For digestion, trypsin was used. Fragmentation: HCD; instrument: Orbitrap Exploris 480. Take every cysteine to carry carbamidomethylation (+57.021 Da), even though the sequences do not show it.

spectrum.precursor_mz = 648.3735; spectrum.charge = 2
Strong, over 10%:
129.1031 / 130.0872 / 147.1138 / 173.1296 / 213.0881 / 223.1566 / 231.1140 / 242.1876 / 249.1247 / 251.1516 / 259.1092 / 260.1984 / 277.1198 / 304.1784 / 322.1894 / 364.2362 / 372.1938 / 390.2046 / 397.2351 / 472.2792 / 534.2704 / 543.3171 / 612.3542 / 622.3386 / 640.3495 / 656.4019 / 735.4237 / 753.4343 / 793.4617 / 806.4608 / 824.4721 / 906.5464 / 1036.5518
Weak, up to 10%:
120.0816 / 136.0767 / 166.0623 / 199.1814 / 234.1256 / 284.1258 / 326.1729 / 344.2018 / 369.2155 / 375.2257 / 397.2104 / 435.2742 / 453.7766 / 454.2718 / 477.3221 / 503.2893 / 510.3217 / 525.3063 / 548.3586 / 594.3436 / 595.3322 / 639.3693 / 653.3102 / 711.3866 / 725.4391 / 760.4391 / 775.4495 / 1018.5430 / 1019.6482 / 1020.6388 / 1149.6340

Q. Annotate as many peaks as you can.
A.
y1 +K: 147.1138
y2 +L: 260.1984
y3 +D: 375.2257
y4 +P: 472.2792
y5 +A: 543.3171
y6 +I: 656.4019
y7 +H: 793.4617
y7++: 397.2351
y8 +I: 906.5464
y8++: 453.7766
y9++ +L: 510.3217
b2 +EF: 277.1198
b3 +L: 390.2046
b4 +I: 503.2893
b5 +H: 640.3495
b6 +I: 753.4343
b7 +A: 824.4721
b9 +PD: 1036.5518
b10 +L: 1149.6340
y1-H2O: 129.1031
y1-NH3: 130.0872
y2-H2O: 242.1876
y4-H2O: 454.2718
y5-H2O: 525.3063
y7-H2O: 775.4495
b2-H2O: 259.1092
b3-H2O: 372.1938
b5-H2O: 622.3386
b6-H2O: 735.4237
b7-H2O: 806.4608
b9-H2O: 1018.5430
a2: 249.1247
a5: 612.3542
a6: 725.4391
precursor-H2O++: 639.3693
int PD: 213.0881
int IH-CO: 223.1566
int IH: 251.1516
int APD: 284.1258
int HIA: 322.1894
int PDL: 326.1729
int LIH: 364.2362
int IAPD: 397.2104
int IHIA: 435.2742
int LIHI: 477.3221
imm. F: 120.0816

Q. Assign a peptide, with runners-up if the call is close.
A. EFLIHIAPDLK
Reliability: 99%
Next best: nothing close

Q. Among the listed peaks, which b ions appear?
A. b2, b3, b4, b5, b6, b7, b9 and b10.